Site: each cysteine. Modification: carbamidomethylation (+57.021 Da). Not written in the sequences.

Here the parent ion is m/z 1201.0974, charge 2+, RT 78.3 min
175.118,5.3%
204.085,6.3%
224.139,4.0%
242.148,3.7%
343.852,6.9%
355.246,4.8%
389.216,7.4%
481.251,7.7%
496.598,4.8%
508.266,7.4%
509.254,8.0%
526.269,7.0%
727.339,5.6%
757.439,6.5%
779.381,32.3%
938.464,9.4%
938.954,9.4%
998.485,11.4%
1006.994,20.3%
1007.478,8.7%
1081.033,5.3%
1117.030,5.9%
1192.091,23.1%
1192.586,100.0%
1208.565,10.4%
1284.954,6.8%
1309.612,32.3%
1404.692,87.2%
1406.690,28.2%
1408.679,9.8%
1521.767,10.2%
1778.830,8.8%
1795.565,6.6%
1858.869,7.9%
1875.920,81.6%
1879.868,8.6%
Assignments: 175.118 = y1 | 779.381 = y7 | 1208.565 = y11 | 1309.612 = y12 | 1408.679 = y13 | 1521.767 = y14 | 1875.920 = y17 | 938.464 = y17^2 | 1006.994 = y18^2 | 242.148 = b2 | 389.216 = b3 | 998.485 = y18-NH3^2 | 224.139 = b2-H2O | 508.266 = b4-H2O | 509.254 = b4-NH3 | 1192.091 = p-H2O^2 | 1192.586 = p-NH3^2
Proposed peptides:
1) QLFHPEQLVTGKEDAANNYAR [probable, 90%]
Modifications: none | Calculated mass: 2400.1822 Da | Mass error: -0.8 ppm | Share of listed intensity explained: 62% | Cleavages seen: 9 of 20 | Precursor neutral mass: 2400.180 Da

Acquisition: Sampled organism(s): Mytilus edulis. The sample: material: digestive gland mitochondria; extract: phosphoprotein enrichment; treatment: normoxic control. The protease used was trypsin. Instrument used: Q Exactive.